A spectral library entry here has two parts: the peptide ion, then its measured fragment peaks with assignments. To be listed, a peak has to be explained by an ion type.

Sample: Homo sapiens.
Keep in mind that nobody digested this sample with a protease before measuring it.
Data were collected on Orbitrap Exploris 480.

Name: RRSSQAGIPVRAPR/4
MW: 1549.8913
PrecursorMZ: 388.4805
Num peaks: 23
101.071 22 imm. Q
129.066 13 int(AG)
175.119 17 y(1)
197.128 10 int(PV)
308.171 14 b(5)^2+
339.707 34 y(6)-NH3^2+
343.209 20 y(3)
348.220 39 y(6)^2+
372.199 58 b(7)^2+
383.976 20 p-H2O^4+
384.225 79 p-NH3^4+
384.477 55 p-NH3^4+ isotope
428.742 100 b(8)^2+
433.274 50 y(8)^2+
465.604 48 y(13)^3+
468.791 68 y(9)^2+
470.252 9 b(4)-NH3
482.283 30 y(4)-NH3
524.308 32 y(10)-NH3^2+
526.803 11 b(10)^2+
576.337 14 y(11)^2+
581.356 17 y(5)-NH3
678.409 24 y(6)-NH3
Estimated probability: 99%

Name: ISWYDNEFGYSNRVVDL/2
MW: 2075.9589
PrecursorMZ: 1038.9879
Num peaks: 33
102.055 7 imm. E
120.081 14 imm. F
136.076 19 imm. Y
159.092 100 imm. W
173.129 7 a(2)
201.123 12 b(2)
215.104 8 int(VD)
247.130 14 y(2)
274.121 15 int(SW)
369.193 48 b(3)-H2O
387.203 16 b(3)
601.369 9 y(5)
665.294 13 b(5)
715.419 15 y(6)
762.311 10 b(6)-NH3
802.445 55 y(7)
816.863 11 b(13)^2+
866.398 14 b(14)^2+
908.383 15 b(7)
915.935 10 b(15)^2+
916.432 13 b(15)^2+ isotope
938.928 17 y(15)^2+
939.435 26 y(15)^2+ isotope
965.504 23 y(8)
973.448 10 b(16)^2+
1022.527 87 y(9)
1030.471 12 p-NH3^2+
1169.596 81 y(10)
1281.602 12 y(11)-NH3
1298.637 24 y(11)
1412.682 29 y(12)
1527.713 40 y(13)
1690.787 22 y(14)
Estimated probability: 99%

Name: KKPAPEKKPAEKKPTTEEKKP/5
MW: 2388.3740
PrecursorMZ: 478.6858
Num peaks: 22
116.071 52 y(1)
129.102 76 b(2)^2+
240.171 8 b(2)-NH3
242.150 5 y(4)-H2O^2+
251.155 4 y(4)^2+
257.198 11 b(2)
395.901 6 y(10)^3+
465.249 11 y(8)^2+
475.279 79 p-NH3^5+
475.479 100 p-NH3^5+ isotope
475.679 67 p-NH3^5+ 2nd isotope
475.876 32 p-NH3^5+ 3rd isotope
494.944 7 y(13)^3+
554.330 5 int(PAEKK)
602.856 10 b(11)^2+
623.359 5 y(16)^3+
651.384 9 b(6)
655.707 14 y(17)^3+
673.382 15 b(18)^3+
679.386 5 y(18)^3+
684.381 8 y(12)-H2O^2+
741.913 5 y(13)^2+
Estimated probability: 90%

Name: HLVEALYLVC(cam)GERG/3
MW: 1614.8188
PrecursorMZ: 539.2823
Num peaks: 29
110.072 7 imm. H
133.043 6 imm. C(cam)
136.076 77 imm. Y
185.165 6 int(LV-CO)
213.160 3 int(LV)
232.140 4 y(2)
249.160 5 int(LY-CO)
251.150 7 b(2)
260.107 2 int(VC(cam))
277.155 4 int(LY)
289.622 11 y(5)^2+
339.156 9 y(6)^2+
350.219 4 b(3)
413.727 6 b(7)^2+
418.205 27 y(4)
503.202 3 int(C(cam)GER)
550.299 25 b(5)
561.210 5 y(5)-NH3
578.236 100 y(5)
635.390 7 a(6)
663.384 67 b(6)
677.305 72 y(6)
790.389 29 y(7)
798.453 8 a(7)
826.447 62 b(7)
911.539 2 a(8)
939.532 23 b(8)
953.454 9 y(8)
1038.604 4 b(9)
Estimated probability: 99%

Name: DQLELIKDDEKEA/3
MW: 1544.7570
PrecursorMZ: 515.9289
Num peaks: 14
102.055 21 imm. E
201.087 27 y(2)-H2O
227.066 24 b(2)-NH3
244.093 69 b(2)
417.697 29 y(7)^2+
474.236 25 y(8)^2+
510.252 21 p-NH3^3+
530.781 36 y(9)^2+
586.298 24 y(10)-H2O^2+
595.302 60 y(10)^2+
651.844 100 y(11)^2+
706.290 18 y(6)
707.366 21 y(12)-NH3^2+
834.386 27 y(7)
Estimated probability: 99%